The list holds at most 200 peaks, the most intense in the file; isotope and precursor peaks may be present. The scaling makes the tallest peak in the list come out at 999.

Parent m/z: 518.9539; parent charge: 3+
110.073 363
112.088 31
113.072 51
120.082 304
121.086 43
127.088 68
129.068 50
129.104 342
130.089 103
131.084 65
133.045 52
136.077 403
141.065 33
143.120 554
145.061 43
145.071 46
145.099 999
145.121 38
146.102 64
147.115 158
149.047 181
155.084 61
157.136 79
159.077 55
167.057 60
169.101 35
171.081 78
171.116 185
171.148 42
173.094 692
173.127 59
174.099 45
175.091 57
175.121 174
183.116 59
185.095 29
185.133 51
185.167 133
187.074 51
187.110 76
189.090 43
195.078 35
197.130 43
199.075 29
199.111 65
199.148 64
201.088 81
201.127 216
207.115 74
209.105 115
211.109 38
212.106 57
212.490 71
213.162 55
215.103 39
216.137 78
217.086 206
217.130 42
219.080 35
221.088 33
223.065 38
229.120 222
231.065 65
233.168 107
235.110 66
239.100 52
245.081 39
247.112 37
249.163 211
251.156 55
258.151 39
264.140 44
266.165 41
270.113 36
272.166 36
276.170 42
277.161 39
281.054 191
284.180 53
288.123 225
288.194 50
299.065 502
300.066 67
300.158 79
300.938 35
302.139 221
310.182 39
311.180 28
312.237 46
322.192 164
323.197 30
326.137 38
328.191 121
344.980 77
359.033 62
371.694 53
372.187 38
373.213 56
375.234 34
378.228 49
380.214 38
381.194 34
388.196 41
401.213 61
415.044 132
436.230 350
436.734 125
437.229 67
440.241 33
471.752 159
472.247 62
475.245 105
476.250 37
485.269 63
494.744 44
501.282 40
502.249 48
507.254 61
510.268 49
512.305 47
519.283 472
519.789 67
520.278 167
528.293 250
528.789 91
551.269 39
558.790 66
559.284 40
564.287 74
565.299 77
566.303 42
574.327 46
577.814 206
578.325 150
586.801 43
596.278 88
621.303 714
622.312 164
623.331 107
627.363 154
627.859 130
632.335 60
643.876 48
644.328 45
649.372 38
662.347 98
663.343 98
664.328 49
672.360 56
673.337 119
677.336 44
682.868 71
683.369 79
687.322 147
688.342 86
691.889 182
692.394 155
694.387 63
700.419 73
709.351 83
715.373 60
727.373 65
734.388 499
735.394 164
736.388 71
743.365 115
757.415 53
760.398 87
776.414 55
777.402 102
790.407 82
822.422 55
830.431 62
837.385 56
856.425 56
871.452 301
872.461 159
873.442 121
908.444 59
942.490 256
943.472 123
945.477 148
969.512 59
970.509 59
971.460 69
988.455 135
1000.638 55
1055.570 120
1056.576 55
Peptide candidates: {"TAEVVLAHLGGGSTSR": "very high"}
Mass error: +15.2 ppm; Matched intensity: 35%; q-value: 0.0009; Protein's organism: Homo sapiens; Measured neutral mass: 1553.840 Da
Identified fragments:
- 145.099: a2
- 621.303: y7
- 173.094: b2
- 734.388: y8
- 110.073: immonium H
- 436.230: y9++
- 871.452: y9
- 942.490: y10
- 528.293: y11++
- 302.139: b3
- 691.889: y14++
- 175.121: y1
- 735.394: y8 iso1
- 322.192: int LAH
- 471.752: y10++
- 872.461: y9 iso1
- 692.394: y14++ iso1
- 627.363: y13++
- 436.734: y9++ iso1
- 328.191: int EVV
- 1055.570: y11
- 683.369: y14-NH3++
- 300.158: int AEV
- 564.287: y6
- 682.868: y14-H2O++
- 146.102: a2 iso1
- 485.269: y15+++
- 507.254: y5
- 401.213: b4
- 155.084: b2-H2O
- 373.213: a4
- 1056.576: y11 iso1
- 174.099: b2 iso1
- 310.182: int EVV-H2O
- 112.088: immonium R-NH3
- 323.197: int LAH iso1

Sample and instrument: Species of origin: Homo sapiens. Digestion of the proteins employed trypsin. The fragmentation method was HCD, and the measurements were made on Q Exactive.